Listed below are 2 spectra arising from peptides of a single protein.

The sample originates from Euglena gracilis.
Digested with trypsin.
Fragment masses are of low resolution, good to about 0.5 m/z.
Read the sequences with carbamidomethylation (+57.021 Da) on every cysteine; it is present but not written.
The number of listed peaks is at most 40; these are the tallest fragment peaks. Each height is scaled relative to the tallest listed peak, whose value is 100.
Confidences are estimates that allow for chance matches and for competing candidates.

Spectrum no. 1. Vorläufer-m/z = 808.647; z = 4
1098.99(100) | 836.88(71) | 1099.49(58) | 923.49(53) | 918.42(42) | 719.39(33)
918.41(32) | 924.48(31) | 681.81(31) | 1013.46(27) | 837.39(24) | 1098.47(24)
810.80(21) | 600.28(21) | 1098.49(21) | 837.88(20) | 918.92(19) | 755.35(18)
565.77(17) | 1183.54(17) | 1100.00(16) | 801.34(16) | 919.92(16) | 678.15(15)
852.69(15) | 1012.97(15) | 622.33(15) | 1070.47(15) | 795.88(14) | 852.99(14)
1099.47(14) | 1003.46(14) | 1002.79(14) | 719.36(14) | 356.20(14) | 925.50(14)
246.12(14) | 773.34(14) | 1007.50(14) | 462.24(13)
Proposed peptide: NLKYTVFGLGDSTYYFYCHTAKQIDAR, secure, 99%
Fragment ions: y2 at 246.12, b3 at 356.20, b8++ at 462.24, y10++ at 600.28, y11++ at 681.81, b6 at 719.39, y12++ at 755.35, y7 at 801.34, y13++ at 836.88, b15-H2O++ at 852.99, y14++ at 918.42, b8 at 923.49, b8 M+1 at 924.48, y16-H2O++ at 1003.46, y16++ at 1012.97, y17++ at 1070.47, y18++ at 1098.99, y20++ at 1183.54

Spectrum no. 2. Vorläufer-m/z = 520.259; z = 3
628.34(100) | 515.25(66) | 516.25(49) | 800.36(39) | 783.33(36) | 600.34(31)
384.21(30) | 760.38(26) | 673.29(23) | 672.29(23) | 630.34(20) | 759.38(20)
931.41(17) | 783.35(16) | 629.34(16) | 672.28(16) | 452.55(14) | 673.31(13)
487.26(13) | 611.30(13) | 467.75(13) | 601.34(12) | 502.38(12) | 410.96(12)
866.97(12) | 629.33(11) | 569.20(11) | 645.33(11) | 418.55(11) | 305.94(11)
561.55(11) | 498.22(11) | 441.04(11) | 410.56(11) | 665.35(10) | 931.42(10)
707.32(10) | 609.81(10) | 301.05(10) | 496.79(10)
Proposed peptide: RINMLMQACFFK, secure, 99%
Fragment ions: b3 at 384.21, a4 at 487.26, b4-NH3 at 498.22, b4 at 515.25, a5 at 600.34, b5-NH3 at 611.30, b5 at 628.34, b5 M+1 at 629.33, y10++ at 645.33, y5 at 672.29, b11++ at 707.32, b6 at 759.38, y6-NH3 at 783.33, y6 at 800.36, y7 at 931.41

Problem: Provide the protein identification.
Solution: Pyruvate dehydrogenase [NADP(+)], mitochondrial (PNO, Q94IN5).